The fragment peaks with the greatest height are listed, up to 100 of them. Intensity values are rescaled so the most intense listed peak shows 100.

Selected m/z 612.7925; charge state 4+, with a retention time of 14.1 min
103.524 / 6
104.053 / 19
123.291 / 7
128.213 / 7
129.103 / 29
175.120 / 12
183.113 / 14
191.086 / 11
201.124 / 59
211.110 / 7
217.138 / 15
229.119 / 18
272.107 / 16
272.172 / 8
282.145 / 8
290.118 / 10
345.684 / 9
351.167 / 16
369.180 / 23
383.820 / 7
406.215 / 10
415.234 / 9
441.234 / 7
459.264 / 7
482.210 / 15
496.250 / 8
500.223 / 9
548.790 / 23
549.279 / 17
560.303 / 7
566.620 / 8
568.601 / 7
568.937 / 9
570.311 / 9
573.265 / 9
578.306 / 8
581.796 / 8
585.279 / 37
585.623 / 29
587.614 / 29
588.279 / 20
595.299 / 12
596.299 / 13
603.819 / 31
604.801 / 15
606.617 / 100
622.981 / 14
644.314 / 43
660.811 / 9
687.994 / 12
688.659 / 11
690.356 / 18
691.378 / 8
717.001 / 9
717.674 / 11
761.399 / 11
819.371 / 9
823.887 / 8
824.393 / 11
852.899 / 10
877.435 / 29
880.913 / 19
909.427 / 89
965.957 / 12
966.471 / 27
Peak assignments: immonium M (104.053) | y1 (175.120) | a2 (201.124) | b2-18 (211.110) | b2 (229.119) | int ASM-18 (272.107) | b3-18 (282.145) | int ASM (290.118) | y7^2 (345.684) | b4-18 (369.180) | b5-18 (500.223) | y18^3 (568.601) | y18^3 isotope (568.937) | y19^3 (587.614) | b14-18^2 (604.801) | y20^3 (606.617) | y21^3 (644.314) | y22^3 (687.994) | y7 (690.356) | y23^3 (717.001) | y8 (761.399) | y17^2 (823.887) | y17^2 isotope (824.393) | y19^2 (880.913) | y20^2 (909.427) | y21^2 (965.957)
Peptide: EVASMLGGGGGGRPDM[+15.9949]AQAGGKDASR
How sure: 90%
Alternative assignments: none found
PTMs: oxidation on M16
Molecular formula: C96H162N34O37S2
Precursor error: +5.2 ppm
Share of listed intensity explained: 52%
Backbone bonds with an ion: 11 of 25
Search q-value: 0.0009
Source protein: Alanine--tRNA ligase (alaS, A0A1M6ID53)
Precursor neutral mass: 2447.141 Da

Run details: The biological source of the sample is Desulfofundulus sp. TPOSR. Recorded for this sample: strain: TPOSR (DSM 110707); genome: GCF_011393055.1; material: cells; treatment: lactate (20 mM) as electron donor; time: mid-exponential phase. Peptides were produced with trypsin as the protease. Recorded with HCD fragmentation (instrument: Orbitrap Exploris 480).